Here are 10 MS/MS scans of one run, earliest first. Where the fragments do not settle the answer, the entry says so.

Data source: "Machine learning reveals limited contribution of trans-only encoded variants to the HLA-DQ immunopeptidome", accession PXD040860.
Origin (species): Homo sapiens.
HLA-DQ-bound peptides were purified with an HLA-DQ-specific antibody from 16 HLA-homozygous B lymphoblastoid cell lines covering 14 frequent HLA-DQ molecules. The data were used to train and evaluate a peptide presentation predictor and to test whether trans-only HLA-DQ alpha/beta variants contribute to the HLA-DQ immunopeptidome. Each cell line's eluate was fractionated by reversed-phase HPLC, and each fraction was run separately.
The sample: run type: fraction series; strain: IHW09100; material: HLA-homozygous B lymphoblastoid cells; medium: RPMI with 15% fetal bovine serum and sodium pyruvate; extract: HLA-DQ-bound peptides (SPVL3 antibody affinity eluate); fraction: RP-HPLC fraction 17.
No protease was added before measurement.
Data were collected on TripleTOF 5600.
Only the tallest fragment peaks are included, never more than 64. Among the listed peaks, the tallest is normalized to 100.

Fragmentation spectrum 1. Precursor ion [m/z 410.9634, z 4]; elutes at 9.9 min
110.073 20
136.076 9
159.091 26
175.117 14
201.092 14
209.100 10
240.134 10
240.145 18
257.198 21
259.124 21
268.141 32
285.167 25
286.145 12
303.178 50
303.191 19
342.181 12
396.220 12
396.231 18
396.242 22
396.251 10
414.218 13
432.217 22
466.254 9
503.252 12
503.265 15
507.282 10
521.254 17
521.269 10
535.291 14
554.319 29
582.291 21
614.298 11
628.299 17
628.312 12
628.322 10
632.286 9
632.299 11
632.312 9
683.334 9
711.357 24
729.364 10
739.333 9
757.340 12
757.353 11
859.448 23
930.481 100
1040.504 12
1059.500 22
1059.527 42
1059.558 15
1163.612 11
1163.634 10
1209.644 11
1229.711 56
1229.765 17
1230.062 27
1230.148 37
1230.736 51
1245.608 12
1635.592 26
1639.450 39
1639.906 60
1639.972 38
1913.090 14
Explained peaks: y1 175.117 | y2 303.178 | y3 432.217 | y4 503.252 | y5 632.299 | y7 859.448 | y8 930.481 | y9 1059.527 | y10 1245.608 | b2 268.141 | b3 396.231 | b5 711.357 | y2-H2O 285.167 | y5-H2O 614.298 | y9-H2O++ 521.254 | a2 240.145 | Imm-W 159.091
Likeliest peptide: [Gln->pyro-Glu]-QRKWEAAREAEQR
Confidence: 98%
Chemical formula: C69H109N25O22; Matched intensity: 35%; Protein: HLA class I histocompatibility antigen, B alpha chain (HLA-B, P01889); Residues: 168-180; Order not fixed by the main ion series: Q1-R2, A7-R8

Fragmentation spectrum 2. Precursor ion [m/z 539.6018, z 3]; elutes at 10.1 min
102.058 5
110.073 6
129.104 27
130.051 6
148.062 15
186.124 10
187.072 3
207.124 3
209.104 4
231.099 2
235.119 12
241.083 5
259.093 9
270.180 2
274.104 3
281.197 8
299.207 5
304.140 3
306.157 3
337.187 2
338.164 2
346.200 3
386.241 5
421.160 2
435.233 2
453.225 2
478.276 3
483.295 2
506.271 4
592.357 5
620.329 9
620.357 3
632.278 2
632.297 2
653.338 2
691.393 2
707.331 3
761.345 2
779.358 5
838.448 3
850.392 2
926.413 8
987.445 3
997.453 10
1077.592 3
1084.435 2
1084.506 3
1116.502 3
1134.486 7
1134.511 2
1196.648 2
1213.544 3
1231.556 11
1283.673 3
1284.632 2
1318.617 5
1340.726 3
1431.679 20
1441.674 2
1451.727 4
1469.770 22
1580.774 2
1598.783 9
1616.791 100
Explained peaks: y1 148.062 | y4 421.160 | y8 926.413 | y9 997.453 | y10 1134.511 | y11 1231.556 | y12 1318.617 | y13 1431.679 | b2 186.124 | b3 299.207 | b4 386.241 | b5 483.295 | b6 620.357 | b7 691.393 | b7++ 346.200 | b8 838.448 | b11 1196.648 | b12 1283.673 | y1-H2O 130.051 | y2-H2O 259.093 | y7-H2O 761.345 | y10-H2O 1116.502 | y11-H2O 1213.544 | y13-H2O++ 707.331 | b3-H2O 281.197 | b14-H2O 1451.727 | a6 592.357 | p 1616.791 | internal ESG 274.104 | internal PHA 306.157 | internal PHAF 453.225 | Imm-H 110.073
Likeliest peptide: GKLSPHAFKTESGEE
Confidence: 99%
Chemical formula: C70H109N19O25; Matched intensity: 63%; Protein: Trans-Golgi network integral membrane protein 2 (TGOLN2, O43493); Residues: 287-301; Order not fixed by the main ion series: G1-K2, K9-E11, G13-E14

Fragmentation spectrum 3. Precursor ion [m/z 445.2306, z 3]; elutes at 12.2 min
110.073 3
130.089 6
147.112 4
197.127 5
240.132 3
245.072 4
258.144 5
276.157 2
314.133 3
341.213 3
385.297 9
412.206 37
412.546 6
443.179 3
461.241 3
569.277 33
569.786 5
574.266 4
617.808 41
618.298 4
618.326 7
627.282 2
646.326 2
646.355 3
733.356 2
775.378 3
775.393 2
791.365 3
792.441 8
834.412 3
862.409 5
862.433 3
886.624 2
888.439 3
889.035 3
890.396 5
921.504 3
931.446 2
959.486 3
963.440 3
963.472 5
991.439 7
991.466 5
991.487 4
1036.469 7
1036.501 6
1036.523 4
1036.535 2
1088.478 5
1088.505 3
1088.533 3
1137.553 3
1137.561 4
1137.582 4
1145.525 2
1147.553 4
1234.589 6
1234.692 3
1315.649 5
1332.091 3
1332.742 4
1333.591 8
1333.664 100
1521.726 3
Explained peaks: y1 147.112 | y2 276.157 | y7 792.441 | y8++ 461.241 | y9 1036.501 | y10 1137.553 | y10++ 569.277 | y11 1234.589 | y11++ 617.808 | b2 197.127 | y2-H2O 258.144 | b8-NH3++ 412.206 | p 1333.664 | internal PTD 314.133
Likeliest peptide: VPTDEARAFAEK
Confidence: 99%
Chemical formula: C58H92N16O20; Matched intensity: 57%; Order not fixed by the main ion series: A6-A10

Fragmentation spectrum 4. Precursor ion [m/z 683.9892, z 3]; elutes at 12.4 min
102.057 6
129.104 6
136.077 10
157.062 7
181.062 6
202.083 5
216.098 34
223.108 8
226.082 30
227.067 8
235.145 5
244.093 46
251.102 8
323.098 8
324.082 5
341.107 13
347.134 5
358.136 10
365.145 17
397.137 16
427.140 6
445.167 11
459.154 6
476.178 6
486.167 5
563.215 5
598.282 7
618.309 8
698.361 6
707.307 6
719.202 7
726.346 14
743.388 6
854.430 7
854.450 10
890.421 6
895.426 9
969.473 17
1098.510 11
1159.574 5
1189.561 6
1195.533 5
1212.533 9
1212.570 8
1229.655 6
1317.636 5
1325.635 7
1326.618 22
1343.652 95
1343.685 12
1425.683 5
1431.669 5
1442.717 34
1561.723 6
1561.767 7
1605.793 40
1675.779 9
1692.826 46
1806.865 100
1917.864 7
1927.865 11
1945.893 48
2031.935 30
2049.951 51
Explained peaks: y5 618.309 | y8 890.421 | y12 1343.652 | y13 1442.717 | y14 1605.793 | y15 1692.826 | y16 1806.865 | b2 244.093 | b3 358.136 | b4 445.167 | b6 707.307 | b15 1675.779 | y12-H2O 1325.635 | y12-NH3 1326.618 | y13-NH3 1425.683 | y16-NH3++ 895.426 | y17-H2O 1917.864 | b2-H2O 226.082 | b2-NH3 227.067 | b3-NH3 341.107 | a2 216.098 | p 2049.951 | internal NS 202.083 | internal SY-CO 223.108 | internal SY 251.102 | internal NSY-H2O 347.134 | internal NSY 365.145 | Imm-Y 136.077
Likeliest peptide: NENSYVPREAGSQKDENL
Confidence: 90%
Chemical formula: C84H132N26O34; Matched intensity: 66%; Protein: Transferrin receptor protein 1 (TFRC, P02786); Residues: 148-165; Order not fixed by the main ion series: N1-E2, P7-A10, G11-Q13, K14-D15, E16-L18

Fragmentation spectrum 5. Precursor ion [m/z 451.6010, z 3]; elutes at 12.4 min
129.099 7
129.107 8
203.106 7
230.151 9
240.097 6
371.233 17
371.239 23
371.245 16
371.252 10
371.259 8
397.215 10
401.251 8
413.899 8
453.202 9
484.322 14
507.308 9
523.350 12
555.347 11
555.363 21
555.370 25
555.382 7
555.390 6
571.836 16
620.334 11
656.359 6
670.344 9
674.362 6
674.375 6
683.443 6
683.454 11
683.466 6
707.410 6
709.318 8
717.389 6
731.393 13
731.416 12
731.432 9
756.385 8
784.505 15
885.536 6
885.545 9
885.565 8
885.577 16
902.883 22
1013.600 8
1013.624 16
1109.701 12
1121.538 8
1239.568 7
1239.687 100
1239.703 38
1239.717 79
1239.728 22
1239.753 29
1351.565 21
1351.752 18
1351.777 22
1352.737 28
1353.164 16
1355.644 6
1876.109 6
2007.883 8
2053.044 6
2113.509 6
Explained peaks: y3 371.239 | y4 484.322 | y5 555.363 | y6 683.454 | y7 784.505 | y8 885.545 | y9 1013.600 | y9++ 507.308 | y10++ 571.836 | y11 1239.703 | b6 670.344
Likeliest peptide: LPEQTTKALPVR
Confidence: 99%
Chemical formula: C60H105N17O18; Matched intensity: 19%; Protein: Kinase D-interacting substrate of 220 kDa (KIDINS220, Q9ULH0); Residues: 585-596; Order not fixed by the main ion series: P10-R12

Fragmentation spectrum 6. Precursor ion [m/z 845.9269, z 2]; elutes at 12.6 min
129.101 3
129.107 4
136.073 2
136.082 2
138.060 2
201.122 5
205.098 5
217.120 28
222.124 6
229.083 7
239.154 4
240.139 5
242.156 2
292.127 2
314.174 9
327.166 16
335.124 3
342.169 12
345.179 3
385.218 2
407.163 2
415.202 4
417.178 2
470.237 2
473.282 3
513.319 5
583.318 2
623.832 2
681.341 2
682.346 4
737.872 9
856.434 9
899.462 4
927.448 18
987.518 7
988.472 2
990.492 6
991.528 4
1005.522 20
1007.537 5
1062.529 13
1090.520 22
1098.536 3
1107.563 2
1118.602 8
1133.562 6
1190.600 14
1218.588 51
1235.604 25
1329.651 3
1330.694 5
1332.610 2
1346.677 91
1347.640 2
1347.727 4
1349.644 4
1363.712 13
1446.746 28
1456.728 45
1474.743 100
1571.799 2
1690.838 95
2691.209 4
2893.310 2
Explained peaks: y2 217.120 | y3 345.179 | y4 473.282 | y8 991.528 | b2 229.083 | b3 342.169 | b7 856.434 | b8 927.448 | b9 1090.520 | b10 1218.588 | b11 1346.677 | b12 1474.743 | b12++ 737.872 | b13 1571.799 | y3-H2O 327.166 | y5-H2O 583.318 | b11-NH3 1329.651 | b12-H2O 1456.728 | a3 314.174 | a8 899.462 | a9 1062.529 | a12 1446.746 | p 1690.838 | Imm-Y 136.073
Likeliest peptide: [Acetyl]-ADIQTERAYQKQPT
Confidence: 99%
Chemical formula: C72H115N21O26; Matched intensity: 74%; Protein: Small ribosomal subunit protein uS17 (RPS11, P62280); Residues: 2-15; Order not fixed by the main ion series: A1-D2, Q4-E6

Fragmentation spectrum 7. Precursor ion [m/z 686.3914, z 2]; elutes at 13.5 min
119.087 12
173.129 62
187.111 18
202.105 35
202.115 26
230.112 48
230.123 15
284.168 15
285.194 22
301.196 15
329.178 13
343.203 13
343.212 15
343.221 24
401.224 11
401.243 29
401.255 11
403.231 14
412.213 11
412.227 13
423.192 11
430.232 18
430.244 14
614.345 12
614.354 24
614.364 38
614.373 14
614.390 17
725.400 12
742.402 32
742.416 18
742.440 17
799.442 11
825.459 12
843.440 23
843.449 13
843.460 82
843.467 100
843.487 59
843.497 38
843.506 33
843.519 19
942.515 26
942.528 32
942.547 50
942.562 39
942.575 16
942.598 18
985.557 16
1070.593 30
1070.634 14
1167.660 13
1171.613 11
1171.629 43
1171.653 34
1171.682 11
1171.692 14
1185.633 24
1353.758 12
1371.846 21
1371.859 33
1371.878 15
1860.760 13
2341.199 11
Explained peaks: y2 187.111 | y3 343.212 | y6 614.364 | y7 742.416 | y8 843.467 | y9 942.528 | y10 1070.593 | y11 1171.653 | b4 430.232 | y7-NH3 725.400 | y8-H2O 825.459 | b4-H2O 412.213 | b11-H2O 1167.660 | a2 173.129
Likeliest peptide: TVTQVTQGTIRPA
Confidence: 90%
Chemical formula: C58H102N18O20; Matched intensity: 27%; Protein: Annexin A7 (ANXA7, P20073); Residues: 170-182; Order not fixed by the main ion series: T1-V2, G8-I10, P12-A13

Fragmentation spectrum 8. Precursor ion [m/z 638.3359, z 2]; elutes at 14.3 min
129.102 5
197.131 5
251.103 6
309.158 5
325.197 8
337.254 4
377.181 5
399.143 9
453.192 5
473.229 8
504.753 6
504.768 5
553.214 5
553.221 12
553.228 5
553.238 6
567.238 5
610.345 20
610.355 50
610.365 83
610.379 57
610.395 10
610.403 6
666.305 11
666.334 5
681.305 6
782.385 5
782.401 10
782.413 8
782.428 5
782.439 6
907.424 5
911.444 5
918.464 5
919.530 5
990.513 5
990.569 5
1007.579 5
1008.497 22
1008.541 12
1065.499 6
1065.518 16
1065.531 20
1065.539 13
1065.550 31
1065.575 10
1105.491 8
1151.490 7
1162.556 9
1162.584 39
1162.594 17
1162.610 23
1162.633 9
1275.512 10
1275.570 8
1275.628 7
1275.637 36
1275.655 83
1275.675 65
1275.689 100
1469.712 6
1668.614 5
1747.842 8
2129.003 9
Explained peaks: y6 610.365 | y8 782.413 | y9 911.444 | y10 1008.497 | y10++ 504.753 | y11 1065.531 | y12 1162.584 | b7 666.305 | b10 990.513
Likeliest peptide: IPGPEGDPARPVA
Confidence: 99%
Chemical formula: C56H90N16O18; Matched intensity: 20%; Protein: Nuclear pore membrane glycoprotein 210 (NUP210, Q8TEM1); Residues: 289-301; Order not fixed by the main ion series: G6-D7, P8-R10, P11-A13

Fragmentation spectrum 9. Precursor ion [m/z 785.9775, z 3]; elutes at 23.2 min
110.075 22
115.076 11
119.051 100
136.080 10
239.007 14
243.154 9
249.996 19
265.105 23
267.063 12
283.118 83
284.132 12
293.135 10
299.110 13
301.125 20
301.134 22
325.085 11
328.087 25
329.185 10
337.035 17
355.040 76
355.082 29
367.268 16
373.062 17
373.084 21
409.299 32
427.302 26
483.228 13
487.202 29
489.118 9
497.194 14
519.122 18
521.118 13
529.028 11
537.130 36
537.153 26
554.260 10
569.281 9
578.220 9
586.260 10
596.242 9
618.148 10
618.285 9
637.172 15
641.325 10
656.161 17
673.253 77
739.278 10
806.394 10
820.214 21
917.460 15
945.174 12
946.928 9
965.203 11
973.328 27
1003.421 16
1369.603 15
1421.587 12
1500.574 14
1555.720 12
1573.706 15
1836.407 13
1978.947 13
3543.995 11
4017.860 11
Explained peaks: nothing assigned
Likeliest peptide: unidentified

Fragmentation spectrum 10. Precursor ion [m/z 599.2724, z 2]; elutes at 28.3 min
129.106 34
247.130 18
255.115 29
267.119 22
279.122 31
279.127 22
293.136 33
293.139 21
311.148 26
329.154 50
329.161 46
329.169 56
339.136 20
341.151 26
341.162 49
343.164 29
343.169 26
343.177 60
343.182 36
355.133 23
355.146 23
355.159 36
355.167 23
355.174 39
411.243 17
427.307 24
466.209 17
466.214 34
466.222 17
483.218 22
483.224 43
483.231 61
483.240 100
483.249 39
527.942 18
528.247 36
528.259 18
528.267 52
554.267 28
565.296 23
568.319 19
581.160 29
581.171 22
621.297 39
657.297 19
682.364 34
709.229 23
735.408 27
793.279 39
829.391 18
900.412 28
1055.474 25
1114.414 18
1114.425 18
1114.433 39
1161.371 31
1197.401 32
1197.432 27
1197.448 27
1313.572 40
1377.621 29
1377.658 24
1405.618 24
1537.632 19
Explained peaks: nothing assigned
Likeliest peptide: not identified